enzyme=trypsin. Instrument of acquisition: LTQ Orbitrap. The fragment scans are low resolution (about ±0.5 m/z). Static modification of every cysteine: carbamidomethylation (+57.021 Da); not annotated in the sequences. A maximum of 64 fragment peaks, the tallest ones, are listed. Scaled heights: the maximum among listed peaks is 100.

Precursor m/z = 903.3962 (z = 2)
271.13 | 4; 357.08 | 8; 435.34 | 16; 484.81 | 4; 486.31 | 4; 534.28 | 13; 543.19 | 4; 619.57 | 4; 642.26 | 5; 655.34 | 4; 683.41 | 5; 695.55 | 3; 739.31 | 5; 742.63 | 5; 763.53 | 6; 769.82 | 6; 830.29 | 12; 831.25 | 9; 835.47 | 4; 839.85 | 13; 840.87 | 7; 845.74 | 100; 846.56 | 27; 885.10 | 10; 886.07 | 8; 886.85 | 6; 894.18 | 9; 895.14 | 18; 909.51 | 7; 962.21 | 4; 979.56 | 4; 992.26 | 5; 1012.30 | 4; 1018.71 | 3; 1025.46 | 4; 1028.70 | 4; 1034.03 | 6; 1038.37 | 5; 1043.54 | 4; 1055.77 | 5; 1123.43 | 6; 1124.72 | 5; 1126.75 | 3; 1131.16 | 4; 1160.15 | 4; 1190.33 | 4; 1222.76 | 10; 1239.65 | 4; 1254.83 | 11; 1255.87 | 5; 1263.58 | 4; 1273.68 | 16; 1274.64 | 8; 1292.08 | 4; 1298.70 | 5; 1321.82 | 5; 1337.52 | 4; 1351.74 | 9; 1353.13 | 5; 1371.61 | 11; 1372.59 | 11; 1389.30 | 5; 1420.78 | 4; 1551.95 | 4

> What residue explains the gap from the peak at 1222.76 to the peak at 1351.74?
For a gap of 128.98, the match is glutamate (E), with residue mass 129.04.

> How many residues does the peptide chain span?
A total of 15 residues.

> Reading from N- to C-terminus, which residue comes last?
That is arginine (R).

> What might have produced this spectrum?
RMS[+79.9663]EVGSESTQVPYR (almost certain)

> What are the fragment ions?
435.34 is y3, 534.28 is y4, 763.53 is y6, 979.56 is y8, 1222.76 is y11, 1351.74 is y12, 683.41 is b5, 1043.54 is b9, 1371.61 is b12, 1420.78 is y13-H3PO4, 271.13 is b2-NH3, 486.31 is b4-H3PO4, 642.26 is b6-H3PO4, 1025.46 is b9-H2O, 1273.68 is b12-H3PO4, 655.34 is a5, 894.18 is precursor-H2O^2, 1274.64 is b12-H3PO4 isotope, 1372.59 is b12 isotope